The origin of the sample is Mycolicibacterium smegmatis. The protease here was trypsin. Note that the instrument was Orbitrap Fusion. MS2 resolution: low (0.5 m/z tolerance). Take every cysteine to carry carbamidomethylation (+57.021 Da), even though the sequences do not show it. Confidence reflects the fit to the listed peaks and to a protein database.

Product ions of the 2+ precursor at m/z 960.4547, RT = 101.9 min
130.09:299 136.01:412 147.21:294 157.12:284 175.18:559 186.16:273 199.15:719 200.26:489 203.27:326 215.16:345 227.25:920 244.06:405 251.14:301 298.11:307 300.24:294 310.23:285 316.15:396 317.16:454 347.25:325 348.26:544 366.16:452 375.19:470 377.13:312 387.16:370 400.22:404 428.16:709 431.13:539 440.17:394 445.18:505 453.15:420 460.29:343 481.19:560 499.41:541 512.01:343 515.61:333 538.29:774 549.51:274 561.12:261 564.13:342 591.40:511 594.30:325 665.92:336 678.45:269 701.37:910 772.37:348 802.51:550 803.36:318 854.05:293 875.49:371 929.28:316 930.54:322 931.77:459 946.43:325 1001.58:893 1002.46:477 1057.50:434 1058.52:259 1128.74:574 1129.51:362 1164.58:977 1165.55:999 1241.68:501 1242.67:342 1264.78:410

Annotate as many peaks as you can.
y1 at 147.21 | y3 at 375.19 | y4 at 538.29 | y5 at 701.37 | y6 at 772.37 | y9 at 1057.50 | y10 at 1128.74 | y11 at 1241.68 | b5 at 445.18 | y1-NH3 at 130.09 | b5-NH3 at 428.16 | a2 at 175.18 | imm Y at 136.01 | y9 13C at 1058.52 | y11 13C at 1242.67

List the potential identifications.
SDGNAAYIAGDLAYYLDK
Chance of being right: 0.98

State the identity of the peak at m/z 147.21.
m/z 147.21, ion y1, the last residue (K), charge 1+.

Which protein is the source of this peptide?
Arginine--tRNA ligase (argS, Q9X5M0), residues 302 to 319.